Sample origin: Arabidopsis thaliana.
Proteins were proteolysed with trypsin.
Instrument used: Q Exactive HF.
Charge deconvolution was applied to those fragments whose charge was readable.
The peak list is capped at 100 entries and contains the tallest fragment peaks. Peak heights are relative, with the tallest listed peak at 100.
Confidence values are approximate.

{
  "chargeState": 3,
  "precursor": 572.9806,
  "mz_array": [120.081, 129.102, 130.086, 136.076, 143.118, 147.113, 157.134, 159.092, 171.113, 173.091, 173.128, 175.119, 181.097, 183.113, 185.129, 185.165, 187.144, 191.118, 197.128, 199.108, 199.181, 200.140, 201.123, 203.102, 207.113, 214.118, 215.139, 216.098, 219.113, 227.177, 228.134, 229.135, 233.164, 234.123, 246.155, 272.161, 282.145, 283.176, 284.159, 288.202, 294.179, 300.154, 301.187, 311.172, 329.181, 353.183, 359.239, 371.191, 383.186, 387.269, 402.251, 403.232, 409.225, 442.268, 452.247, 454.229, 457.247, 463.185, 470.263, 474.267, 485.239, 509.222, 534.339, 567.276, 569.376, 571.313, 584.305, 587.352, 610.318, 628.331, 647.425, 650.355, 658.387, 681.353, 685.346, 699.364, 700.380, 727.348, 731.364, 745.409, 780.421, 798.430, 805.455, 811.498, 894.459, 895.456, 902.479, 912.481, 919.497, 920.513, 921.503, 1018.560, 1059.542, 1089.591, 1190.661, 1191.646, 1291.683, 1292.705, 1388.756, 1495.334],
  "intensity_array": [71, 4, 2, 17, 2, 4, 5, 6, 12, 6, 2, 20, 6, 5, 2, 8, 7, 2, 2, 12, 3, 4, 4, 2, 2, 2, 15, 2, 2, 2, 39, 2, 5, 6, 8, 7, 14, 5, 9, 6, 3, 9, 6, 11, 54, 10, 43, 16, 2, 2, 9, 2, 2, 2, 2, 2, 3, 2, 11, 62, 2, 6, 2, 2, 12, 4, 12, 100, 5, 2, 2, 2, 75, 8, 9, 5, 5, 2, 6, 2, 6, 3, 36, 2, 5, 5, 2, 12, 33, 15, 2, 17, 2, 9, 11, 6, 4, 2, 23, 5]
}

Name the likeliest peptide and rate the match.
GGLTPTTAVNFALDIAR [99%]

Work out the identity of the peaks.
120.081 = imm(F) | 143.118 = internal GL-CO | 157.134 = internal AL-CO | 171.113 = internal GL | 173.091 = internal TA | 175.119 = y1+ | 181.097 = internal TP-H2O | 185.129 = internal AL | 187.144 = internal LT-CO | 191.118 = internal FA-CO | 197.128 = internal LT-H2O | 199.108 = internal TP | 200.140 = a3+ | 203.102 = internal TT | 214.118 = internal VN | 215.139 = internal LT | 219.113 = internal FA | 228.134 = b3+ | 246.155 = y2+ | 272.161 = internal GLT | 282.145 = internal TPT-H2O | 294.179 = y5++ | 300.154 = internal TPT | 301.187 = a4+ | 311.172 = b4-H2O+ | 329.181 = b4+ | 359.239 = y3+ | 371.191 = internal PTTA | 403.232 = y7++ | 457.247 = y4-NH3+ | 470.263 = internal PTTAV | 474.267 = y4+ | 584.305 = internal PTTAVN | 587.352 = y5+ | 610.318 = b7-H2O+ | 628.331 = b7+ | 658.387 = y6+ | 681.353 = b8-H2O+ | 699.364 = b8+ | 745.409 = y14++ | 780.421 = b9-H2O+ | 798.430 = b9+ | 805.455 = y7+ | 894.459 = b10-H2O+ | 895.456 = b10-NH3+ | 902.479 = y8-NH3+ | 912.481 = b10+ | 919.497 = y8+ | 1018.560 = y9+ | 1059.542 = b11+ | 1089.591 = y10+ | 1190.661 = y11+ | 1291.683 = y12+ | 1388.756 = y13+

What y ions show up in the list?
y1, y2, y3, y4, y5, y6, y7, y8, y9, y10, y11, y12, y13 and y14.

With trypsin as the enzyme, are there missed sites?
Zero.

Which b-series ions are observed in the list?
b3, b4, b7, b8, b9, b10 and b11.

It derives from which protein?
Serine/threonine-protein kinase VIK (VIK, Q9XI87), residues 253 to 269.